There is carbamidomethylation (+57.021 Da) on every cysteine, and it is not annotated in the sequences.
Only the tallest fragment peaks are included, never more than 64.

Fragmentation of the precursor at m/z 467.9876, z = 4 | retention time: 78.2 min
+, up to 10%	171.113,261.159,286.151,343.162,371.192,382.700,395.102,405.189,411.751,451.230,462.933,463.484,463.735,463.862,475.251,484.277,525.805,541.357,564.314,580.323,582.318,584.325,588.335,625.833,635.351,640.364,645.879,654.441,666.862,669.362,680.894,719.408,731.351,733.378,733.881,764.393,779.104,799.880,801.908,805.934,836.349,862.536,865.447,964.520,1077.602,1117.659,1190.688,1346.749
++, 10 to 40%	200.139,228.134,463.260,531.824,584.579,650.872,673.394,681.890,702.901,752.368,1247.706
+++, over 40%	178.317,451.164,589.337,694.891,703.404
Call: SYHSGASEDLAAAIAHLR
Confidence: 90%
Molecular formula: C80H125N25O27
Calculated monoisotopic mass: 1867.9177 Da
Precursor error: +1.9 ppm
Intensity explained: 11%
Fragment matches: y13++ = 669.362 | z15++ M+1 = 733.881 | z16++ = 801.908 | z15++ = 733.378 | parent-H2O++++ M+1 = 463.735 | z11++ = 582.318 | c8 = 836.349 | c16++ = 799.880 | parent-H2O++++ = 463.484 | y10++ = 525.805 | y8++ = 411.751 | c3 = 405.189 | z12++ = 625.833 | c15++ = 731.351

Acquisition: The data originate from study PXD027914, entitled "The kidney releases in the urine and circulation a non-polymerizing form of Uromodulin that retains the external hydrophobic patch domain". Conditions of this sample: organism: Homo sapiens; method: Orbitrap Fusion Lumos, trypsin digest, EThcD. Protein cleavage by trypsin. These are EThcD spectra.